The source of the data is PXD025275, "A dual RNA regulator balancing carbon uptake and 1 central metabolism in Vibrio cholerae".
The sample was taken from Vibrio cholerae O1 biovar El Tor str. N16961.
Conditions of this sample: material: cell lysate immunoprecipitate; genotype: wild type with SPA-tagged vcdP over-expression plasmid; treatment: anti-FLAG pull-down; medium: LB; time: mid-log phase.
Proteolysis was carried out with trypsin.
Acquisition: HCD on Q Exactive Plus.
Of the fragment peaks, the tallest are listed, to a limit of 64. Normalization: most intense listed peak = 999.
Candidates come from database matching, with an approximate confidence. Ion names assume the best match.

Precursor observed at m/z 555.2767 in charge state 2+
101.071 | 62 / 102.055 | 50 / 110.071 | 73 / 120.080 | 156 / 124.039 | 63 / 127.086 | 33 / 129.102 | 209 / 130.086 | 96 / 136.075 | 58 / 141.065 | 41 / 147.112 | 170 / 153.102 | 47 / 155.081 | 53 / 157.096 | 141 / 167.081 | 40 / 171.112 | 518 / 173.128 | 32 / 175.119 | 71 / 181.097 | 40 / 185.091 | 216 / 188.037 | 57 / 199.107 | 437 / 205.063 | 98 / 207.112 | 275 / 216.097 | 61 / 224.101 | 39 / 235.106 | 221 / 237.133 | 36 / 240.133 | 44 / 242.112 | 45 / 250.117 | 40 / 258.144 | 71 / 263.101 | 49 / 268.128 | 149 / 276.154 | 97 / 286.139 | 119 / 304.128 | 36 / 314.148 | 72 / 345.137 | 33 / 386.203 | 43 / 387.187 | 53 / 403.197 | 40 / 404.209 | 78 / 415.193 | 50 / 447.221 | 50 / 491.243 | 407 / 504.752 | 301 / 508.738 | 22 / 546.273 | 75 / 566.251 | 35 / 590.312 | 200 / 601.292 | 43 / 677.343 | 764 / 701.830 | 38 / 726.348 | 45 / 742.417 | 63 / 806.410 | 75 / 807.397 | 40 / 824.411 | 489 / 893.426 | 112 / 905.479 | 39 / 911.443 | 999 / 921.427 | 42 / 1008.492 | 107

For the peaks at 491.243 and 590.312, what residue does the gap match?
The peaks are 99.069 apart, matching valine (V) with residue mass 99.068.

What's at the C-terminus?
Residue: lysine (K).

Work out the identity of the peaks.
147.112 → y1 +K
276.154 → y2 +E
404.209 → y3 +Q
491.243 → y4 +S
590.312 → y5 +V
677.343 → y6 +S
824.411 → y7 +F
911.443 → y8 +S
1008.492 → y9 +P
504.752 → y9^2+
199.107 → b2 +TP
286.139 → b3 +S
129.102 → y1-H2O
130.086 → y1-NH3
386.203 → y3-H2O
387.187 → y3-NH3
893.426 → y8-H2O
447.221 → y8-H2O^2+
181.097 → b2-H2O
268.128 → b3-H2O
415.193 → b4-H2O
601.292 → b6-H2O
171.112 → a2
258.144 → a3
546.273 → precursor-H2O^2+
157.096 → PS-CO internal
167.081 → PS-H2O internal
185.091 → PS internal
207.112 → SF-CO internal
216.097 → SQ internal
235.106 → SF internal
345.137 → SQE internal
101.071 → immonium Q
102.055 → immonium E
120.080 → immonium F

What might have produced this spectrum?
TPSFSVSQEK
Confidence: 99%

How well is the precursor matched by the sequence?
Calculation gives m/z 555.2773, hence an error of -1.1 ppm.

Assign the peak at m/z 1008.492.
The peak at m/z 1008.492 is assigned to y9, which represents the last 9 residues (PSFSVSQEK), charge 1+.

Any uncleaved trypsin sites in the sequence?
No, none.